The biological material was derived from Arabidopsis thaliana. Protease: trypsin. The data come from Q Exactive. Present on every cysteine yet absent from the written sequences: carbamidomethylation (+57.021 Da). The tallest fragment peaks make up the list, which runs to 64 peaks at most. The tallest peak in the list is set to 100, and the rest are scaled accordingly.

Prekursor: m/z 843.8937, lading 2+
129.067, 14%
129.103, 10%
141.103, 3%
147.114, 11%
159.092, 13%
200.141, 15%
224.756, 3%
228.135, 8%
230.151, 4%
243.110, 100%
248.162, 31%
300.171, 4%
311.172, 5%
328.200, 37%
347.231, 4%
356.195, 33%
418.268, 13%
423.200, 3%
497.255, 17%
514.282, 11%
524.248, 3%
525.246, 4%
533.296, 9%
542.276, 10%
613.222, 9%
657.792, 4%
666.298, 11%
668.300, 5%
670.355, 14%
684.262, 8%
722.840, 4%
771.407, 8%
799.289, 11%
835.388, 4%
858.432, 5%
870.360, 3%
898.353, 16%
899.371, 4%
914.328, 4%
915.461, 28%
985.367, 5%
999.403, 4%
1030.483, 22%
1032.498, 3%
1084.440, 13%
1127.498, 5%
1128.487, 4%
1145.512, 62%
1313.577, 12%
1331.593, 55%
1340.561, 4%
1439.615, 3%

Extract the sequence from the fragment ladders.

Precursor (2+) at m/z 843.8937: neutral mass 1685.773 Da.

y fragments, read from the C-terminus, starting with one water and one proton (19.018):
y1 147.114: +128.096 = K
y2 248.162: +101.048 = T
y3 347.231: +99.069 = V
y4 418.268: +71.037 = A
y5 533.296: +115.028 = D
y6 670.355: +137.059 = H
y7 771.407: +101.052 = T
y8 858.432: +87.025 = S
y9 915.461: +57.029 = G
y10 1030.483: +115.022 = D
y11 1145.512: +115.029 = D
y12 1331.593: +186.081 = W
Last y ion to MH+: 355.19 = an unresolved gap

Stepping through the b ions from the N-terminus, beginning from a proton (1.007):
b(n) 129.067: +128.060 = possibly Q, or A + G (order not shown)
b(n) 243.110: +114.043 = N
b(n) 356.195: +113.085 = L/I
b(n) 542.276: +186.081 = W
b(n) 1340.561: +798.285 = an unresolved gap
b(n) 1439.615: +99.054 = V
From the final b ion to the whole peptide (MH+ minus water): 229.15 = possibly K + T (order not shown)

Sequence with mass gaps: [128.060]NLWDDGSTHDAVTK. Read L as L or I.

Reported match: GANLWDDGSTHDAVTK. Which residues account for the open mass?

128.060 = GA (calculated 128.059)
The whole peptide comes to 1685.765 Da, against 1685.773 measured.

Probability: 99%
Interpreted peaks: y(1)+ (147.114), y(2)+ (248.162), y(3)+ (347.231), y(4)+ (418.268), y(5)+ (533.296), y(6)+ (670.355), y(7)+ (771.407), y(8)+ (858.432), y(9)+ (915.461), y(10)+ (1030.483), y(11)+ (1145.512), y(12)+ (1331.593), y(12)++ (666.298), y(13)++ (722.840), b(2)+ (129.067), b(3)+ (243.110), b(4)+ (356.195), b(5)+ (542.276), b(13)+ (1340.561), b(14)+ (1439.615), y(1)-H2O+ (129.103), y(2)-H2O+ (230.151), y(11)-H2O+ (1127.498), y(11)-NH3+ (1128.487), y(12)-H2O+ (1313.577), y(12)-NH3++ (657.792), b(5)-NH3+ (525.246), a(4)+ (328.200), a(5)+ (514.282), precursor-NH3++ (835.388), internal NL-CO (200.141), internal NL (228.135), internal LW (300.171), internal HDAV (423.200), Imm-W (159.092)